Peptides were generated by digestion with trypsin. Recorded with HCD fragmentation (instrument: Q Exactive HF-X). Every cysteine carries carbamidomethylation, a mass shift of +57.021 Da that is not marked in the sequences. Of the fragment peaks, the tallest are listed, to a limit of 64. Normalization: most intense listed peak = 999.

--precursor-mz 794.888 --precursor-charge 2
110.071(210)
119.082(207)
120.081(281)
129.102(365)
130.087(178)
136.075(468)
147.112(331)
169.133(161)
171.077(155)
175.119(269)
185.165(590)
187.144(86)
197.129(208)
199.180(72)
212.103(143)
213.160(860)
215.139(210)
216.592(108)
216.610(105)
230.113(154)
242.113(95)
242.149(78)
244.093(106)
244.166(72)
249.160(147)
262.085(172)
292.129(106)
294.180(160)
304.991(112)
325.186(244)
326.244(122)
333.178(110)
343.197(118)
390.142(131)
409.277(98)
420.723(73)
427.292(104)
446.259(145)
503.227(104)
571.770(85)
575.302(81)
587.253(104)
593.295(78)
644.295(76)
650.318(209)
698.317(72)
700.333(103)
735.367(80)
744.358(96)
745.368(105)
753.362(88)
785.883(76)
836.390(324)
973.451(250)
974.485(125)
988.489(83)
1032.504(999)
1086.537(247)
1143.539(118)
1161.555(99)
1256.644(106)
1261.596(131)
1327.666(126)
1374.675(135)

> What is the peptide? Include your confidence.
TCAGILHWGNGQFK
Probability: 99%

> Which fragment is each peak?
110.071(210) immonium H
119.082(207) ?
120.081(281) immonium F
129.102(365) y1-H2O
130.087(178) y1-NH3
136.075(468) ?
147.112(331) y1
169.133(161) ?
171.077(155) ?
175.119(269) ?
185.165(590) ?
187.144(86) ?
197.129(208) ?
199.180(72) ?
212.103(143) ?
213.160(860) ?
215.139(210) ?
216.592(108) ?
216.610(105) ?
230.113(154) ?
242.113(95) ?
242.149(78) internal AGI
244.093(106) ?
244.166(72) ?
249.160(147) ?
262.085(172) b2
292.129(106) ?
294.180(160) y2
304.991(112) ?
325.186(244) ?
326.244(122) ?
333.178(110) ?
343.197(118) ?
390.142(131) b4
409.277(98) ?
420.723(73) ?
427.292(104) ?
446.259(145) ?
503.227(104) b5
571.770(85) ?
575.302(81) ?
587.253(104) ?
593.295(78) y5
644.295(76) ?
650.318(209) y6
698.317(72) ?
700.333(103) ?
735.367(80) b7-H2O
744.358(96) y13++
745.368(105) ?
753.362(88) b7
785.883(76) p-H2O++
836.390(324) y7
973.451(250) y8
974.485(125) ?
988.489(83) ?
1032.504(999) ?
1086.537(247) y9
1143.539(118) ?
1161.555(99) ?
1256.644(106) y11
1261.596(131) ?
1327.666(126) y12
1374.675(135) ?

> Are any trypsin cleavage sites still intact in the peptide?
None were missed.

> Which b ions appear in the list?
b2, b4, b5 and b7.